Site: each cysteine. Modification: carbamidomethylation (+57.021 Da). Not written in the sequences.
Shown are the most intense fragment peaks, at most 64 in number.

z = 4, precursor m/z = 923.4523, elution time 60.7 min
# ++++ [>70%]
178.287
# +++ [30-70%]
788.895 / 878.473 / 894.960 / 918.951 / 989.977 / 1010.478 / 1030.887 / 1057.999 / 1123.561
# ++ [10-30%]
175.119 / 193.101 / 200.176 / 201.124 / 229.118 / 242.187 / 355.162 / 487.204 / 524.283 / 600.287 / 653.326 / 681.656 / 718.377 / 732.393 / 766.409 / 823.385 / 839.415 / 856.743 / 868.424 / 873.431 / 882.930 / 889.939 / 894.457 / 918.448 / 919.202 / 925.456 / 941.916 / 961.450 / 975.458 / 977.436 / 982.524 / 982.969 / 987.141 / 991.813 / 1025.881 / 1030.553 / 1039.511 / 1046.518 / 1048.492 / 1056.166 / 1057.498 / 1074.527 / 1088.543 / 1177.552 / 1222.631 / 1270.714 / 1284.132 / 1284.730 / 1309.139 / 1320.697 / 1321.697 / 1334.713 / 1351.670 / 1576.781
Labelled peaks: -
Best candidate: unassigned
Observed mass: 3689.780 Da

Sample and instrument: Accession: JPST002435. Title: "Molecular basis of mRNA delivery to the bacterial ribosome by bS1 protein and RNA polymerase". The sample comes from Escherichia coli. Sample conditions: fraction: peptide SEC fraction 5. The peptides come from proteins digested with trypsin. Acquisition details: instrument Orbitrap Fusion Lumos, fragmentation HCD.